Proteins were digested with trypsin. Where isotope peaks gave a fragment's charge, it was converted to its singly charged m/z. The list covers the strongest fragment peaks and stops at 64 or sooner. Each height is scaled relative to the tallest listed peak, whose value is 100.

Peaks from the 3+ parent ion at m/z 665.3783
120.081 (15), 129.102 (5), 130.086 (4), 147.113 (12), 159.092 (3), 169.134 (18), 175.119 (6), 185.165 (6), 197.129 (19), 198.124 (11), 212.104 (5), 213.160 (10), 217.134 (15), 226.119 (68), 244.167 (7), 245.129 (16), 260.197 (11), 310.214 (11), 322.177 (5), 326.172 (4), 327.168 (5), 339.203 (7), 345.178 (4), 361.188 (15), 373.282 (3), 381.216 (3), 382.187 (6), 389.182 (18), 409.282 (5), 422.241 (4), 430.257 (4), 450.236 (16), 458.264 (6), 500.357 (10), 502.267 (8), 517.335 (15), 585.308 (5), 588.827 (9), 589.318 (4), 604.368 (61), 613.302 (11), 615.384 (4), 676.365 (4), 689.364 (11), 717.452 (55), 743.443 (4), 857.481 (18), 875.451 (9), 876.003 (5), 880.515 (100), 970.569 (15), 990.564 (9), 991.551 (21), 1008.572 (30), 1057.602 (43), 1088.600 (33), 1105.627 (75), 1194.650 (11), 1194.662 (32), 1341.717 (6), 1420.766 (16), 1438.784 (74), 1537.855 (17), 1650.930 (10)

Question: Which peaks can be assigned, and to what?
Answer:
175.119  y1+ +R
500.357  y4+ +LLV
615.384  y5+ +D
743.443  y6+ +Q
857.481  y7+ +N
970.569  y8+ +L
1057.602  y9+ +S
1194.662  y10+ +H
1438.784  y12+ +PF
1537.855  y13+ +V
1650.930  y14+ +L
245.129  b2+ +FP
588.827  y10-H2O++
589.318  y10-NH3++
1420.766  y12-H2O+
217.134  a2+
310.214  int. PVL
382.187  int. PFH
409.282  int. PVLV
120.081  immonium F

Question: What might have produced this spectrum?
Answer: FPVLVPFHSLNQDLLVR
Estimated confidence: very strong, 99%
Other possibilities: n/a

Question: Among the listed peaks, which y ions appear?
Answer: y1, y4, y5, y6, y7, y8, y9, y10, y12, y13 and y14.

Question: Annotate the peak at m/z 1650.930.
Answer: The ion at m/z 1650.930 is y14+, corresponding to the last 14 residues (LVPFHSLNQDLLVR), charge 1+.

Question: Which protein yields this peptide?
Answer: SFRICE_007347 (SFRICE_007347, A0A2H1V364, Spodoptera frugiperda), residues 441 to 457; it is shared, with other genes numbering 2.

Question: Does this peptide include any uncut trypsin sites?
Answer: None.